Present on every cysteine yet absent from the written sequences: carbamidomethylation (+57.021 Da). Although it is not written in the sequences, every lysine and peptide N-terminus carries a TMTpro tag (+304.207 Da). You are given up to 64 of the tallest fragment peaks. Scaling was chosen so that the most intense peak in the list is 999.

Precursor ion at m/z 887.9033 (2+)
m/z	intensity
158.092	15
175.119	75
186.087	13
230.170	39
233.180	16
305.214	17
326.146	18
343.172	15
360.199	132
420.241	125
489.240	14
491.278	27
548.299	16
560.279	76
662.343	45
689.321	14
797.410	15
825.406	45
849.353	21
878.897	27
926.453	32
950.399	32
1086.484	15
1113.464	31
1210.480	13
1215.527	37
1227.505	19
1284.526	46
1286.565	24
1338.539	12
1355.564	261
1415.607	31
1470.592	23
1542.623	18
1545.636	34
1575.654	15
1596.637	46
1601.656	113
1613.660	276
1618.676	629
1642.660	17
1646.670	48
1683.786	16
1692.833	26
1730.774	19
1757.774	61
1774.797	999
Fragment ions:
parent 1774.797
y12 1355.564
y3 360.199
b1 420.241
y5 560.279
y1 175.119
y11 1284.526
b4 662.343
b5 825.406
b8 1215.527
b6 926.453
y8 950.399
y9 1113.464
b10 1415.607
b2 491.278
parent-H2O++ 878.897
b9 1286.565
y7 849.353
y10 1227.505
cleaved tag 305.214
b3 548.299
a5 797.410
y1-NH3 158.092
y3-NH3 343.172
b7 1086.484
y4 489.240
y6 689.321
y10-NH3 1210.480
y12-NH3 1338.539
Candidate: DAGNYTCEAEGQR [very high, 99%]
PTMs: only the fixed ones
Chemical formula: C65[13C]7H112N20[15N]2O28S
Monoisotopic mass: 1773.7913 Da
Precursor mass error: +0.4 ppm
Protein's organism: Python bivittatus
Observed mass: 1773.792 Da

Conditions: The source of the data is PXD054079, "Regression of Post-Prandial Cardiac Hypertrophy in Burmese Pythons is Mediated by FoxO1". The origin of the sample is Python bivittatus. Digestion enzyme: trypsin. Measured on Q Exactive HF-X. Fragment peaks have been charge-reduced to 1+ wherever their charge could be determined.